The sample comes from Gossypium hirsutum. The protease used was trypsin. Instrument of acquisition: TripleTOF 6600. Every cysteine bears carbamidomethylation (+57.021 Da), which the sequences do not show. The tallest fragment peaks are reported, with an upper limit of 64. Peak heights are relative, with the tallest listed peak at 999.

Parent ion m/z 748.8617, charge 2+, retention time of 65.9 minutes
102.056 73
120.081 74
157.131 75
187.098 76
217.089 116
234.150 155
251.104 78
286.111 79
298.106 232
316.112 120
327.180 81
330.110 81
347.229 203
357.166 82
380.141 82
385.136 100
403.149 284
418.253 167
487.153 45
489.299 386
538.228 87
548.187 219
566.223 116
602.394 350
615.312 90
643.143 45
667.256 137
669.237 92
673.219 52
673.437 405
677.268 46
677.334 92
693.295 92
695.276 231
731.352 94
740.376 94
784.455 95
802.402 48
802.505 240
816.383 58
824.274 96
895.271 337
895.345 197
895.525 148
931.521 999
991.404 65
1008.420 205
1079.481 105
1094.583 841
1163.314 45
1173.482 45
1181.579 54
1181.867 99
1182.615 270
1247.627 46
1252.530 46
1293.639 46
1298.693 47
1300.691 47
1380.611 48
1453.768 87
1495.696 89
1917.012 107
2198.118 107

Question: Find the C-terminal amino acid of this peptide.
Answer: K (lysine).

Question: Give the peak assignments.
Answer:
y2 234.15
y3 347.23
y5 489.30
y6 602.39
y7 673.44
y9 931.52
y10 1094.58
b3 316.11
b4 403.15
b5 566.22
b8 895.35
b9 1008.42
b10 1079.48
y8-H2O 784.46
y12-NH3 1293.64
b3-H2O 298.11
b4-H2O 385.14
SY internal 251.10
immonium E 102.06

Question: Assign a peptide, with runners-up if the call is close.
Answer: (ac)-GSESYEEAIAALSK
Match confidence: 0.99

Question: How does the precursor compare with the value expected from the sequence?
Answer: Theoretical m/z = 748.8594, thus error = +3.1 ppm.